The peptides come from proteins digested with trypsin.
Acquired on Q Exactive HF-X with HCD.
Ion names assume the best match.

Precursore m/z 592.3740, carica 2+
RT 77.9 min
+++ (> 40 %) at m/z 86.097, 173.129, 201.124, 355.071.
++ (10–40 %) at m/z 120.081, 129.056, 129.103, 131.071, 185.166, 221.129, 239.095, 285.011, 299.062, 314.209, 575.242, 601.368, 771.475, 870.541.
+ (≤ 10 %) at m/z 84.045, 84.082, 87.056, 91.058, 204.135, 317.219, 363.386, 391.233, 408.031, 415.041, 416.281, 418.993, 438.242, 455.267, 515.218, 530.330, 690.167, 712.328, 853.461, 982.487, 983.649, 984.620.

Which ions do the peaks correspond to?
84.08: imm(K-NH3), 86.10: imm(L/I), 87.06: imm(N), 129.10: y1-H2O, 173.13: a2, 201.12: b2, 204.14: y2, 314.21: b3, 317.22: y3, 530.33: y5, 601.37: y6, 771.48: y8, 870.54: y9

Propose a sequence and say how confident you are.
SILVGIANVLGK (prob. 0.99)